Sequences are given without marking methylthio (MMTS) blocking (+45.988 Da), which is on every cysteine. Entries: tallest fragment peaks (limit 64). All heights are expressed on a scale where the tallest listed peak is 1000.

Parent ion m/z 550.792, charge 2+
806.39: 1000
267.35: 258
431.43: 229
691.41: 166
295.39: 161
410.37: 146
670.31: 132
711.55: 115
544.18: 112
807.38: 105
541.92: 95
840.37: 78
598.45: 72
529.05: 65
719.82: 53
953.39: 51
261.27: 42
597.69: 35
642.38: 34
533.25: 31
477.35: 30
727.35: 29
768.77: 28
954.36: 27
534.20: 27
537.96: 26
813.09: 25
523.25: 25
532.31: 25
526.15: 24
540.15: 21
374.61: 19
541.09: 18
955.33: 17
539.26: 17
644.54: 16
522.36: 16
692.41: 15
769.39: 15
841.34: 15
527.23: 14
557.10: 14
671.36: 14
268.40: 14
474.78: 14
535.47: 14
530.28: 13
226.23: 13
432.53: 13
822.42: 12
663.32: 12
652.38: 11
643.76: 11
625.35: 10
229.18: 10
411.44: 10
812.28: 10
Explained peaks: [(261.27, "y2"), (267.35, "a2"), (295.39, "b2"), (410.37, "b3"), (411.44, "b3 iso1"), (431.43, "y4"), (432.53, "y4 iso1"), (477.35, "y8 2+"), (541.92, "precursor-H2O 2+"), (544.18, "y5"), (642.38, "a5"), (670.31, "b5"), (671.36, "b5 iso1"), (691.41, "y6"), (692.41, "y6 iso1"), (727.35, "b6"), (806.39, "y7"), (807.38, "y7 iso1"), (840.37, "b7"), (841.34, "b7 iso1"), (953.39, "y8")]
Hits:
#1 FFDFLGINK: 99%
PTMs: none; Theoretical neutral mass: 1099.5702 Da; Share of listed intensity explained: 75%; Bond coverage: 7 of 8; Observed mass: 1099.569 Da

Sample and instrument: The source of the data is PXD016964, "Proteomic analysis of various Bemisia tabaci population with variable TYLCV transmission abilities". Organism: Bemisia tabaci. Conditions of this sample: material: whole adult insects; medium: cotton seedlings. Proteins were digested with trypsin. Spectra were acquired on LTQ Orbitrap Velos. Fragment masses are of low resolution, good to about 0.5 m/z.